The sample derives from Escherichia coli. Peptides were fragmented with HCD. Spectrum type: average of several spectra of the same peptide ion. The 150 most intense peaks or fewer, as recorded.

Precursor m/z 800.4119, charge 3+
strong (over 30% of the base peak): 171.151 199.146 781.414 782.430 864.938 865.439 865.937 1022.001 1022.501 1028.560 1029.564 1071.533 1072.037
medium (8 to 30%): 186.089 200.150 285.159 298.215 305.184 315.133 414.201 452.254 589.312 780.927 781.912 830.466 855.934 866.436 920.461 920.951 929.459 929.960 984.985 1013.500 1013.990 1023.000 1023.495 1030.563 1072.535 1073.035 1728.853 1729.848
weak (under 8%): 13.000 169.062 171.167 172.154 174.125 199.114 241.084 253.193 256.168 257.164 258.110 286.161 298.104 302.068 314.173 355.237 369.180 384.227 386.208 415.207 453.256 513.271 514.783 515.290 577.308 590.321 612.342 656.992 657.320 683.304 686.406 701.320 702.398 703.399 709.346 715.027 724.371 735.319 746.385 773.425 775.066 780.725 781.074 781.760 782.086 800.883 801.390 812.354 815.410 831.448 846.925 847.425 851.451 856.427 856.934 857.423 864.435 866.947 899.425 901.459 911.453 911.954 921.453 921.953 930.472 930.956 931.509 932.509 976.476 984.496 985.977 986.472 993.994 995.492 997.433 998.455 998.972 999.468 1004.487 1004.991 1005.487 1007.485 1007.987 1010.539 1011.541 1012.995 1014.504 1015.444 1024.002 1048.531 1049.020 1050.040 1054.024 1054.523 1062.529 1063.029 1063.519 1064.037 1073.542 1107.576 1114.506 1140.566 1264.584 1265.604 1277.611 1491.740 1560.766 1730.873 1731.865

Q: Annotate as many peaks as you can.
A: a2+ at 171.151; a2+ M+1 at 172.154; b2+ at 199.146; b2+ M+1 at 200.150; int VVG at 256.168; int VGQ at 285.159; int VGQ M+1 at 286.161; b3+ at 298.215; y3+ at 305.184; int GQE at 315.133; b4+ at 355.237; int VVGQ at 384.227; int VGQE at 414.201; int VGQE M+1 at 415.207; y4+ at 452.254; y4+ M+1 at 453.256; y10++ at 514.783; y10++ M+1 at 515.290; int PTGAIH at 577.308; y5+ at 589.312; y5+ M+1 at 590.321; b6+ at 612.342; y6+ at 702.398; y6+ M+1 at 703.399; y8+ at 830.466; y9+ at 931.509; y9+ M+1 at 932.509; y10-H2O+ at 1010.539; y10-H2O+ M+1 at 1011.541; y10+ at 1028.560; y10+ M+1 at 1029.564; y10+ M+2 at 1030.563

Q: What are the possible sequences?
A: VVVGQEPAC(+57.02)VKTCPTGAIHFGTK
Match confidence: 0.99

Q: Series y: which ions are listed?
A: y3, y4, y5, y6, y8, y9 and y10.

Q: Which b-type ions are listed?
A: b2, b3, b4 and b6.